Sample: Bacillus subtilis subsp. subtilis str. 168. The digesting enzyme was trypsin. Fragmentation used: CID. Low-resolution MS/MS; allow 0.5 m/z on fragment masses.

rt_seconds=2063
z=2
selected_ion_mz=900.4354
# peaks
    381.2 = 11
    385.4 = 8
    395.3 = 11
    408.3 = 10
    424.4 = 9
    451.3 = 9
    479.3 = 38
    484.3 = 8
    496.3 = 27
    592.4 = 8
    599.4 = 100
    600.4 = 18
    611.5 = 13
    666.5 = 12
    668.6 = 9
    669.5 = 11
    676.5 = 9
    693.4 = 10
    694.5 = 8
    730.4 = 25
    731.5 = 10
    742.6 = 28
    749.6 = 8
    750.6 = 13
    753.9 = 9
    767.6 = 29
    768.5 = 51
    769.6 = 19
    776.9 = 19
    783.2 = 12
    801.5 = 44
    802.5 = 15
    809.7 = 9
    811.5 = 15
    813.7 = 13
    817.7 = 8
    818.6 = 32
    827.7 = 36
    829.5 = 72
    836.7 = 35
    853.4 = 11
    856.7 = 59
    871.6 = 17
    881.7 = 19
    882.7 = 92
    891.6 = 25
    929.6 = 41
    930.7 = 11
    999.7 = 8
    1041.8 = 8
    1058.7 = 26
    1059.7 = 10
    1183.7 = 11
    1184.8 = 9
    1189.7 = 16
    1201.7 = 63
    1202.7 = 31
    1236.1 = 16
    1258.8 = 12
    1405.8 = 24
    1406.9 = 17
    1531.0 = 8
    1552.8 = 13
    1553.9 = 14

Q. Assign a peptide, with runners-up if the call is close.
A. IRDVDMAKEMSEFTK
Est. probability: 0.99

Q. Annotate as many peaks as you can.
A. 385.4 = b3+, 395.3 = y3+, 484.3 = b4+, 592.4 = y10-H2O++, 599.4 = b5+, 600.4 = b5+ M+1, 611.5 = y5+, 730.4 = b6+, 731.5 = b6+ M+1, 742.6 = y6+, 801.5 = b7+, 802.5 = b7+ M+1, 827.7 = b14++, 871.6 = y7+, 891.6 = p-H2O++, 929.6 = b8+, 930.7 = b8+ M+1, 999.7 = y8+, 1058.7 = b9+, 1059.7 = b9+ M+1, 1183.7 = y10-H2O+, 1184.8 = y10-H2O+ M+1, 1189.7 = b10+, 1201.7 = y10+, 1202.7 = y10+ M+1, 1405.8 = b12+, 1406.9 = b12+ M+1, 1552.8 = b13+, 1553.9 = b13+ M+1

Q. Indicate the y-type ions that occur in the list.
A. y3, y5, y6, y7, y8 and y10.